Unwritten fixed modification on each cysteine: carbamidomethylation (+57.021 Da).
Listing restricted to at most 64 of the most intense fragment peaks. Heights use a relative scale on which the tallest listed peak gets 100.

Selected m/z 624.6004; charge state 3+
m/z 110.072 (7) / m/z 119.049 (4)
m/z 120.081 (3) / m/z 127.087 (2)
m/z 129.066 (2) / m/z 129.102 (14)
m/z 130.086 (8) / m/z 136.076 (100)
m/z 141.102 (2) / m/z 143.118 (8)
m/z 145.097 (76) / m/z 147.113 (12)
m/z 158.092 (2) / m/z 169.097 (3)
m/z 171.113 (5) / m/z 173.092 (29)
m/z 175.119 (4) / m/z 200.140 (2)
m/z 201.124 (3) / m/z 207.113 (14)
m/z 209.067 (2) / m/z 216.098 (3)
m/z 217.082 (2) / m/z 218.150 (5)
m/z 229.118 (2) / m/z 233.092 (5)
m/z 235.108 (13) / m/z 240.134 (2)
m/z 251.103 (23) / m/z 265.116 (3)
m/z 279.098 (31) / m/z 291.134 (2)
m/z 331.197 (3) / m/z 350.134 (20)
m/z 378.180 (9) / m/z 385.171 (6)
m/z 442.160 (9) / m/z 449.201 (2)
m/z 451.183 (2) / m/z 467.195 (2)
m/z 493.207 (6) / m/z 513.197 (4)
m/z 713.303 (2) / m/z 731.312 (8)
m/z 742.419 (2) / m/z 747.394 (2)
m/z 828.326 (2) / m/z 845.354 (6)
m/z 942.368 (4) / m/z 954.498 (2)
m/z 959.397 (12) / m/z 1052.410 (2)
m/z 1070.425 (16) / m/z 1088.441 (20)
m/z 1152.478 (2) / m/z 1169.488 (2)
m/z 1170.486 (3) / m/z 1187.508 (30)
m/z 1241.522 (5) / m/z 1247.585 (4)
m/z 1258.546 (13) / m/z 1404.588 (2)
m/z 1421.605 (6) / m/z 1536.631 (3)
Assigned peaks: y1 +K at 147.113; y2 +A at 218.150; y3 +C at 378.180; y4 +D at 493.207; y6 +HT at 731.312; y7 +N at 845.354; y8 +N at 959.397; y9 +E at 1088.441; y10 +V at 1187.508; y11 +A at 1258.546; y12 +Y at 1421.605; y13 +D at 1536.631; b2 +TA at 173.092; b4 +YD at 451.183; y1-H2O at 129.102; y1-NH3 at 130.086; y2-H2O at 200.140; y2-NH3 at 201.124; y6-H2O at 713.303; y7-NH3 at 828.326; y8-NH3 at 942.368; y9-H2O at 1070.425; y10-H2O at 1169.488; y10-NH3 at 1170.486; y11-NH3 at 1241.522; y12-NH3 at 1404.588; a2 at 145.097; int AV-CO at 143.118; int AV at 171.113; int AY-CO at 207.113; int TD at 217.082; int VE at 229.118; int AY at 235.108; int YD-CO at 251.103; int YD at 279.098; int AYD at 350.134; int YDY at 442.160; int DYAV at 449.201; int NNHT at 467.195; int AYDY at 513.197; imm. H at 110.072; imm. Y at 136.076
Call: TAYDYAVENNHTDCAK
Match probability: 99%
Elemental formula: C78H114N22O30S
Calculated monoisotopic mass: 1870.7792 Da
Intensity explained: 90%
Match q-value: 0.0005
Order not fixed by the main ion series: T1-A2, H11-T12

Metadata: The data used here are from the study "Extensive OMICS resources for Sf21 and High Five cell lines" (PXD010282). Organisms in this study: Spodoptera frugiperda and Trichoplusia ni. The sample: strain: Sf21; material: cells; extract: tryptic peptides, high pH reversed-phase prefractionated; method: MaxQuant Andromeda peak list, HCD FTMS. Proteins were cut into peptides with trypsin. The software merged each recognised isotope cluster into one peak at charge 1.